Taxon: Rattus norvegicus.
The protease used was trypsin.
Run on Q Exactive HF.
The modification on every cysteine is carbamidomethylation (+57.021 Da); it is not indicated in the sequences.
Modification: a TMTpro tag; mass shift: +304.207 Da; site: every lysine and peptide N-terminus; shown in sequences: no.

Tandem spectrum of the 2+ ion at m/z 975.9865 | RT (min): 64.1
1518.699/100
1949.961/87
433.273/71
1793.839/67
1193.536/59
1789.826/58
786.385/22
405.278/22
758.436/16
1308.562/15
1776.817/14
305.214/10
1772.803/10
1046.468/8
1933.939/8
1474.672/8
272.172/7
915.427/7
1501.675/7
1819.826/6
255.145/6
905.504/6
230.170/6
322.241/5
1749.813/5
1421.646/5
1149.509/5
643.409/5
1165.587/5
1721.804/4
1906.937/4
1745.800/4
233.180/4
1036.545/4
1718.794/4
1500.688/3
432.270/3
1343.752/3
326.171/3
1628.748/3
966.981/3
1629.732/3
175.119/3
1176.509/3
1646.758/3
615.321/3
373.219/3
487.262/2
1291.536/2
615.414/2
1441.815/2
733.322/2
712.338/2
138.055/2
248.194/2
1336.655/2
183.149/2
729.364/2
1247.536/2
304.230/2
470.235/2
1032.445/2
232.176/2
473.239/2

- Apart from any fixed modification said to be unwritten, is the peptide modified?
  No reportable modification.

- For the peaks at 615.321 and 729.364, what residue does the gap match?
  Delta = 114.043; match: asparagine (N) (residue mass 114.043).

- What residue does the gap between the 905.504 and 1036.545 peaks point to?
  The peaks are 131.041 apart, matching methionine (M) with residue mass 131.040.

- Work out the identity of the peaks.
  - y1, 175.119
- y2-NH3, 255.145
- y2, 272.172
- whole tag, 305.214
- internal PLD, 326.171
- y3, 373.219
- a1, 405.278
- b1, 433.273
- y4-NH3, 470.235
- internal PLDF, 473.239
- y4, 487.262
- y5, 615.321
- a3, 615.414
- b3, 643.409
- y6-NH3, 712.338
- y6, 729.364
- internal PLDFME, 733.322
- b4, 758.436
- y7, 786.385
- b5, 905.504
- y8, 915.427
- precursor-H2O 2+, 966.981
- b6, 1036.545
- y9, 1046.468
- b7, 1165.587
- y10-NH3, 1176.509
- y10, 1193.536
- y11-NH3, 1291.536
- y11, 1308.562
- b9, 1336.655
- y12, 1421.646
- y13-H2O, 1500.688
- y13-NH3, 1501.675
- y13, 1518.699

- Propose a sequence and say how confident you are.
  QPLDFMEGNQNTPR (secure)

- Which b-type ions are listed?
  b1, b3, b4, b5, b6, b7 and b9.